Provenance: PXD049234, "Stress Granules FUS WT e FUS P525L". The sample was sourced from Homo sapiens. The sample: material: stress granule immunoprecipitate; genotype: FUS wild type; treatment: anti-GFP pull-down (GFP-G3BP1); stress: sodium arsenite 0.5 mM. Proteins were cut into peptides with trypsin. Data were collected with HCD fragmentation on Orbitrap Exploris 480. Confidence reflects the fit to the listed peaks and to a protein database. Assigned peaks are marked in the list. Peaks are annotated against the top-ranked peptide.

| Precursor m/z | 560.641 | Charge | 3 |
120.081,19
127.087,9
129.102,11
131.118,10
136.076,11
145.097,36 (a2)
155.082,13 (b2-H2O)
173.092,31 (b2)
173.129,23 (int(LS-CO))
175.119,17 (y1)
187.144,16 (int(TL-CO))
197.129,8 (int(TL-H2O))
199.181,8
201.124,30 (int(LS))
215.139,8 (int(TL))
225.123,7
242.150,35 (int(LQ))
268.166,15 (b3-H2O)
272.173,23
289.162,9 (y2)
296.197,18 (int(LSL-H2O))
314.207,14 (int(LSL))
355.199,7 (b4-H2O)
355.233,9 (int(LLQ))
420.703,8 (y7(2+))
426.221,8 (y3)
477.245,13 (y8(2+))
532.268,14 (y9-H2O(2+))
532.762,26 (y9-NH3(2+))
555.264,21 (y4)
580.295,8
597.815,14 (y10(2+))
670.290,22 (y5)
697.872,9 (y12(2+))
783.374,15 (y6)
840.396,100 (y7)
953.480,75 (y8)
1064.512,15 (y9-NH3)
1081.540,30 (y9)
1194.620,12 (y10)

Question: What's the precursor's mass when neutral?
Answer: 1678.901 Da = 3 × (m/z − 1.00728).

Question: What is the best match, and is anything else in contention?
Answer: ATLSLLQLGLDEHNR
Match confidence: very high, 99%
Could also be: none in contention

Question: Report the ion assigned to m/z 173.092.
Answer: Identity of m/z 173.092: b2 - the first 2 residues (AT), charge 1+.

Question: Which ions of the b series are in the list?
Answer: b2.

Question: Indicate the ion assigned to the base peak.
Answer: The peak at m/z 840.396 is y7: the last 7 residues (GLDEHNR), charge 1+.